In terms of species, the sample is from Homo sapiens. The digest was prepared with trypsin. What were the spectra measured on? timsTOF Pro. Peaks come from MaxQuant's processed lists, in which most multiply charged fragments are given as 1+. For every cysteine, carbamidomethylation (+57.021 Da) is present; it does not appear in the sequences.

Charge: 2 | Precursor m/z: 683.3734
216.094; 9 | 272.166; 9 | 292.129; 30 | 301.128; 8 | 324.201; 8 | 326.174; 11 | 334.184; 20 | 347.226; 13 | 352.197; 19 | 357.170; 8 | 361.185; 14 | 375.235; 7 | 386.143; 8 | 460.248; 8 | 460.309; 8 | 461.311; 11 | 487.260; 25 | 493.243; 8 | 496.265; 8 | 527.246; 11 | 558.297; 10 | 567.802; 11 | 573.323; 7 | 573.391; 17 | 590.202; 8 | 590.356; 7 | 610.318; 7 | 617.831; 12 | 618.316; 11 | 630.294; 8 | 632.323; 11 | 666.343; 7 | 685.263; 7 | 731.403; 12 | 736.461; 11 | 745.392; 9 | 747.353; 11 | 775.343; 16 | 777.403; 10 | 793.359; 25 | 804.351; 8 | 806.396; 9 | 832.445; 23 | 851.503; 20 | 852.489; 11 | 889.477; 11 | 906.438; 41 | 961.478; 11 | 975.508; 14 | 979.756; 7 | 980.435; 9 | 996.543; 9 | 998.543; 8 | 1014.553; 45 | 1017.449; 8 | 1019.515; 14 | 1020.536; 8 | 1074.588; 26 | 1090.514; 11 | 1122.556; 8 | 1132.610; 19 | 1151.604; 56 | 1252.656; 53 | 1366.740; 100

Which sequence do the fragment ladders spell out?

Precursor record: m/z 683.3734 | charge 2+ | neutral mass 1364.732 Da.

y ladder (C-terminus first), start = water + proton (19.018):
y ion 347.226: +328.208 = residues left unassigned
y ion 460.309: +113.083 = L/I
y ion 573.391: +113.082 = L/I
y ion 736.461: +163.070 = Y
y ion 851.503: +115.042 = perhaps D
y ion 1014.553: +163.050 = Y
y ion 1151.604: +137.051 = H
y ion 1252.656: +101.052 = T
The last y ion falls 113.08 short of MH+, which corresponds to L/I

b ions read from the N-terminal end; the starting point is a proton (1.007):
b ion 352.197: +351.190 = residues left unassigned
b ion 630.294: +278.097 = possibly D + Y, or F + M
b ion 793.359: +163.065 = Y
b ion 906.438: +113.079 = L/I
b ion 1019.515: +113.077 = L/I
b ion 1132.610: +113.095 = L/I
Last b -> MH+ - H2O (whole peptide): 215.12 = possibly K + S

Combined: LTHY[115.042]YLLL[215.12]. These steps give only the mass of each gap. Mass does not tell L from I, so L stands for either.

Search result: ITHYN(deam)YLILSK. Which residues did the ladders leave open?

Gap 115.042 -> N(deam) (115.027)
Gap 215.12 -> SK (215.127)
Calculated mass 1364.734 Da; observed 1364.732 Da.

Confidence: secure
Explained peaks: 1151.604 -> y9, 1252.656 -> y10, 1014.553 -> y8, 906.438 -> b7, 793.359 -> b6, 334.184 -> b3-H2O, 851.503 -> y7, 1132.610 -> b9, 352.197 -> b3, 573.391 -> y5, 775.343 -> b6-H2O, 1019.515 -> b8, 347.226 -> y3, 617.831 -> y10-H2O++, 736.461 -> y6, 567.802 -> y9-NH3++, 618.316 -> y10-NH3++, 558.297 -> b9-NH3++, 996.543 -> y8-H2O, 324.201 -> a3, 301.128 -> internal HY, 460.309 -> y4, 630.294 -> b5, 610.318 -> b10++